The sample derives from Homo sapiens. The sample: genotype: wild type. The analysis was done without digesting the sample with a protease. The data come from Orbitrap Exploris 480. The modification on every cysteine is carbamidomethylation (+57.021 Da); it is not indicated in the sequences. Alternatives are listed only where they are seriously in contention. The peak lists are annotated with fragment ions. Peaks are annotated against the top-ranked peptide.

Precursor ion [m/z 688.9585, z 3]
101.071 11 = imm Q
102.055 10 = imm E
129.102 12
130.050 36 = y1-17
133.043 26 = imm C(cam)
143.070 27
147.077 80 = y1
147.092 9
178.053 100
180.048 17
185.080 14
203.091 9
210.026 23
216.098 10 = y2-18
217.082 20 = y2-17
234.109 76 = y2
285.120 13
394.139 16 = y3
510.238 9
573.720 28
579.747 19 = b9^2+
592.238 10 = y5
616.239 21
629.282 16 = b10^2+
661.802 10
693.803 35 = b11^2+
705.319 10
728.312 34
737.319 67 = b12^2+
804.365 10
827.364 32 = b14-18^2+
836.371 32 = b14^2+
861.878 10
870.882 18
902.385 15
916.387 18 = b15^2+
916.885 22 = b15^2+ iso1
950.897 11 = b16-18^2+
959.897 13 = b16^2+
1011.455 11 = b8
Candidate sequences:
1. SRMPICEHM[Oxidation]VESPTCSQ (95%)
Modifications: oxidation on M9; Elemental formula: C81H133N25O30S4; Monoisotopic mass: 2063.8533 Da; Explained intensity: 59%; Cleavages seen: 8 of 16; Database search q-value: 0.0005; Organism: Homo sapiens; Measured neutral mass: 2063.854 Da